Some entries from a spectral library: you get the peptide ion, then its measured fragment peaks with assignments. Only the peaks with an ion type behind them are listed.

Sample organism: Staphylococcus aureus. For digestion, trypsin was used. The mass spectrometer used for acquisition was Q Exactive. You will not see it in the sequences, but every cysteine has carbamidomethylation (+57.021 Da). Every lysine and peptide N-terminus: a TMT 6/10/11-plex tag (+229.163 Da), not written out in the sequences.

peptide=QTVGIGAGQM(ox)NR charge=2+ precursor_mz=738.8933
112.087  11 (immonium R-NH3)
158.092  10 (y1-NH3)
175.119  39 (y1)
230.170  100 (cleaved tag)
272.135  19 (y2-NH3)
289.161  22 (y2)
330.233  45 (a1)
358.228  98 (b1)
431.281  14 (a2)
459.276  67 (b2)
530.350  28 (a3)
540.334  11 (b3-H2O)
557.278  12 (y5-CH4SO)
558.345  50 (b3)
615.365  74 (b4)
685.337  39 (y7-CH4SO)
700.454  35 (a5)
728.449  54 (b5)
749.334  10 (y7)
785.471  41 (b6)
798.421  15 (y8-CH4SO)
855.442  78 (y9-CH4SO)
856.508  34 (b7)
913.529  28 (b8)
919.439  14 (y9)
954.510  44 (y10-CH4SO)
1013.593  16 (a9)
1041.588  28 (b9)
1055.558  96 (y11-CH4SO)
1119.550  12 (y11)
Confidence: 0.99

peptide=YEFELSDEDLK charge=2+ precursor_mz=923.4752
136.076  7 (immonium Y)
230.170  100 (cleaved tag)
365.239  6 (a1)
376.276  63 (y1)
393.234  11 (b1)
489.360  29 (y2)
494.282  5 (a2)
522.277  11 (b2)
669.345  7 (b3)
733.429  7 (y4)
798.389  15 (b4)
911.472  6 (b5)
935.485  7 (y6)
1113.532  7 (b7)
1357.596  8 (b9)
Confidence: 0.90